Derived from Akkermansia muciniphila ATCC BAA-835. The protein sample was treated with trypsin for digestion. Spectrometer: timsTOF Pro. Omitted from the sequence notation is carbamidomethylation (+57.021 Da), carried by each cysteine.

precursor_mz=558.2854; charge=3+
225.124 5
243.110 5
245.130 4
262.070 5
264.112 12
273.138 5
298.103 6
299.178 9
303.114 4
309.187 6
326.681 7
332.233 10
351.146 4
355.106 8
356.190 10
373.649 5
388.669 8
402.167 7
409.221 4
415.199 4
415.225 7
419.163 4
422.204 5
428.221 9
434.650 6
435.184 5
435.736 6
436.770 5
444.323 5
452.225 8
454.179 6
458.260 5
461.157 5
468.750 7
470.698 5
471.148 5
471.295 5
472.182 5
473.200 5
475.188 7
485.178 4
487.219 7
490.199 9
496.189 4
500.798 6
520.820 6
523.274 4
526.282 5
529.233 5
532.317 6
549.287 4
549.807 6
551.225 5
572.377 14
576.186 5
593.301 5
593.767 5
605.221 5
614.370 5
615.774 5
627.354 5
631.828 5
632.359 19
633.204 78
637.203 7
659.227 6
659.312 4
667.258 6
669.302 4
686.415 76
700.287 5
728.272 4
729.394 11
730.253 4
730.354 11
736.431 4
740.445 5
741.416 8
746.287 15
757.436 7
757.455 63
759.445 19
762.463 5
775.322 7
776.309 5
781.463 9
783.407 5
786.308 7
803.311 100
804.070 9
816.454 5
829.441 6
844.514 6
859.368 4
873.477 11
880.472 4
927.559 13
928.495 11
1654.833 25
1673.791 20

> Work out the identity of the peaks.
803.311,b7
633.204,b5
686.415,y6
757.455,y7
746.287,b6
572.377,y5
927.559,y9
356.190,int. NQL
775.322,a7
402.167,b7²⁺
520.820,y10²⁺
373.649,b6²⁺
243.110,int. NQ
444.323,y4
576.186,b4
273.138,a2
461.157,b3
728.272,b6-H2O

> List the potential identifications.
HYCDGLGIANQLLAK
Reliability: 0.99

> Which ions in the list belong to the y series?
y4, y5, y6, y7, y9 and y10.

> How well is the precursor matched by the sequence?
Compared with the calculated m/z (558.2874), the error amounts to -3.5 ppm.

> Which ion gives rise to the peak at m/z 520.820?
The annotation at m/z 520.820 is y10²⁺, which stands for the last 10 residues (LGIANQLLAK), charge 2+.

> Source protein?
Adenosylcobinamide kinase (Amuc_1678, B2UM52), residues 149 to 163.